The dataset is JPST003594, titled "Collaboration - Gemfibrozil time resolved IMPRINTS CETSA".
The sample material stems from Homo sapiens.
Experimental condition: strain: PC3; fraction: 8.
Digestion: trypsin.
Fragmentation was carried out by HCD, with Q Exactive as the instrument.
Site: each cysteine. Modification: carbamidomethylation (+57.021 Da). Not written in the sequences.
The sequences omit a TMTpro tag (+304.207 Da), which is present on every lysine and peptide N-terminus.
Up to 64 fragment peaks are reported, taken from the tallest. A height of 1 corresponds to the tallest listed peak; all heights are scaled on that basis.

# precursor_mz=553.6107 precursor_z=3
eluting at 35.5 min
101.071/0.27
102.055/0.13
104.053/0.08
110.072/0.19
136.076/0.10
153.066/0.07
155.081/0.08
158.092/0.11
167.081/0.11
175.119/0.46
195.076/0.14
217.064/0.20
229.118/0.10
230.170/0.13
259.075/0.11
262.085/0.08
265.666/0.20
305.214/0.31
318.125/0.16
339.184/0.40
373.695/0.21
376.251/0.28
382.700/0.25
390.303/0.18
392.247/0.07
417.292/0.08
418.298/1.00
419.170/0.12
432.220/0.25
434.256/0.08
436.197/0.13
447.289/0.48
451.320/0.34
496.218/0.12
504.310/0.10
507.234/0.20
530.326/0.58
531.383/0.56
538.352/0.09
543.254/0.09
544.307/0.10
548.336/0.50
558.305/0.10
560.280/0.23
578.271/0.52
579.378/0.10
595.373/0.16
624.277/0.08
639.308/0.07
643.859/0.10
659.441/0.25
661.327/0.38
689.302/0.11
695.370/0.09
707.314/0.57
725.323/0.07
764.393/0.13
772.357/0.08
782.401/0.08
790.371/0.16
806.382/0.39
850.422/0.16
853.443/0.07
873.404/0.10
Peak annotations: 175.119 -> y1 +R, 436.197 -> y3 +TC, 507.234 -> y4 +A, 578.271 -> y5 +A, 707.314 -> y6 +E, 806.382 -> y7 +V, 376.251 -> b1 +A, 447.289 -> b2 +A, 548.336 -> b3 +T, 695.370 -> b4 +M[Oxidation], 782.401 -> b5 +S, 853.443 -> b6 +A, 158.092 -> y1-NH3, 318.125 -> y2-NH3, 419.170 -> y3-NH3, 689.302 -> y6-H2O, 530.326 -> b3-H2O, 764.393 -> b5-H2O, 102.055 -> imm(E), 104.053 -> imm(M), 305.214 -> tag ion
Call: AATM[Oxidation]SAVEAATCR (near certain)
Modified residues: oxidation on M4
Theoretical neutral mass: 1657.8088 Da
Error: +0.9 ppm
Bonds covered: 11 of 12
Source protein: Pyrroline-5-carboxylate reductase 3 (PYCR3, Q53H96)
Residues: 255-267
Organism: Homo sapiens